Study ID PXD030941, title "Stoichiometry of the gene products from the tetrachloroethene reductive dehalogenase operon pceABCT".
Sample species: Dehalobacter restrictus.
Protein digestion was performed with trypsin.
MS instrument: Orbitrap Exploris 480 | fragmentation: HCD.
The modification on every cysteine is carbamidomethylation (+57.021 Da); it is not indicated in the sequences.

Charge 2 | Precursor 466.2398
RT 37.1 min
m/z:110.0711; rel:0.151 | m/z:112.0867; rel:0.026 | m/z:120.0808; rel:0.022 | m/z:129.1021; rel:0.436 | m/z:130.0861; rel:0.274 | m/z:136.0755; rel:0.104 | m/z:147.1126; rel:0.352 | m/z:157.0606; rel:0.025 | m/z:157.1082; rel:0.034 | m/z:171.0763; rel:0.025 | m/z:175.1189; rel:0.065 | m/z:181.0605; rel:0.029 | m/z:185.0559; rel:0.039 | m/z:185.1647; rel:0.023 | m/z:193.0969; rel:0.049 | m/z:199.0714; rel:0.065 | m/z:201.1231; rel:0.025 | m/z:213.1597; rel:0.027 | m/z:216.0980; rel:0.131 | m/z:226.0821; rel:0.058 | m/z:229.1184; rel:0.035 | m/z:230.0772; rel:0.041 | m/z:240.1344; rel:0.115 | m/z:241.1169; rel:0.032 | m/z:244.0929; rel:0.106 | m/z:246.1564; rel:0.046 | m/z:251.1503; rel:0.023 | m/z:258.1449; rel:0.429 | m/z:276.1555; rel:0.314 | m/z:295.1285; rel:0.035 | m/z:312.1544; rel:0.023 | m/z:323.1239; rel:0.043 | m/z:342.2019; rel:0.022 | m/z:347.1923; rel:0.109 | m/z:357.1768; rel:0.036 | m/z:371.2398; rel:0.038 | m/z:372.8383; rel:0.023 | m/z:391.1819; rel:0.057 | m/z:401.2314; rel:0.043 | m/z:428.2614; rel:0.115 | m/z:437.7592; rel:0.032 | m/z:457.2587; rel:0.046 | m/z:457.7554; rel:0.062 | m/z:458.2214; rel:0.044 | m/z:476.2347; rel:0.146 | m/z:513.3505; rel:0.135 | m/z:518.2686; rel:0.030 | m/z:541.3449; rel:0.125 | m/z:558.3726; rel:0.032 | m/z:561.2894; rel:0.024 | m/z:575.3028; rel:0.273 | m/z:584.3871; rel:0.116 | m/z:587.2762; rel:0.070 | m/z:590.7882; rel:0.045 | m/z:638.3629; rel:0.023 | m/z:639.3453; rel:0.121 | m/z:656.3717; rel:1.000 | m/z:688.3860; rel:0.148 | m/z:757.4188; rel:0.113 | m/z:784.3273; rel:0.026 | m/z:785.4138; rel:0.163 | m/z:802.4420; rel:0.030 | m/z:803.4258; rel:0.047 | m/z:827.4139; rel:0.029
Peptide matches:
1. NEIVEAEK (prob. 99%)
Backbone bonds with an ion: 6 of 7
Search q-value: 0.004
Protein match: DegV family EDD domain-containing protein (GQ588_07620, A0A857DGR9)
Position in protein: 220-227
Organism: Dehalobacter restrictus
Observed mass: 930.465 Da
Fragment ions:
129.1021 y1-H2O
258.1449 y2-H2O
147.1126 y1
276.1555 y2
130.0861 y1-NH3
575.3028 y5
688.3860 y6
476.2347 y4
216.0980 a2
347.1923 y3
244.0929 b2
226.0821 b2-H2O
458.2214 y4-H2O
357.1768 b3
342.2019 EIV internal